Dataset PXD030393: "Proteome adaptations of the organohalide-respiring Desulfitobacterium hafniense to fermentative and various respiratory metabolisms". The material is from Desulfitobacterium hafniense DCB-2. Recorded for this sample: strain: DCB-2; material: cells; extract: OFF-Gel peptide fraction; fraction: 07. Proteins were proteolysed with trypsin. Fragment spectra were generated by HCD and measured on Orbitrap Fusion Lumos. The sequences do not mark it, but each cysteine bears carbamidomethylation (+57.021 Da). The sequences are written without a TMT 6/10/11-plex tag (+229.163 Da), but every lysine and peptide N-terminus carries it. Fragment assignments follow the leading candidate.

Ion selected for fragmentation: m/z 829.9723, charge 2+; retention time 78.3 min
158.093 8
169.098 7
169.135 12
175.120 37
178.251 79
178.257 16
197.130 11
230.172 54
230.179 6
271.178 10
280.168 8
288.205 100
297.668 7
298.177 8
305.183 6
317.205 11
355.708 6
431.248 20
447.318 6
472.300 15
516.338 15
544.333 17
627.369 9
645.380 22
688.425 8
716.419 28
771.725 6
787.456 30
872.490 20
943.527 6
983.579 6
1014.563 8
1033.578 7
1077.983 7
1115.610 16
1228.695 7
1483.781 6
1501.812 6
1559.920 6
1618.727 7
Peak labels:
  175.120 y1 +R
  288.205 y2 +L
  872.490 y8
  943.527 y9 +A
  1014.563 y10 +A
  1115.610 y11 +T
  1228.695 y12 +L
  317.205 b1 +S
  431.248 b2 +N
  544.333 b3 +L
  645.380 b4 +T
  716.419 b5 +A
  787.456 b6 +A
  983.579 b8 +PV
  158.093 y1-NH3
  271.178 y2-NH3
  627.369 b4-H2O
  516.338 a3
  688.425 a5
  169.098 int. AP
  169.135 int. PV-CO
  197.130 int. PV
  280.168 int. PVT-H2O
  298.177 int. PVT
  230.172 whole tag
Likeliest peptide: SNLTAAPVTATDLR (99%)
PTMs: only the fixed ones; Calculated mass: 1657.9202 Da; Backbone bonds with an ion: 9 of 13; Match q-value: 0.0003; Protein match: UDP-N-acetylglucosamine 1-carboxyvinyltransferase (murA, B8FZ31); Residues: 357-370; Termini: one end was not made by the enzyme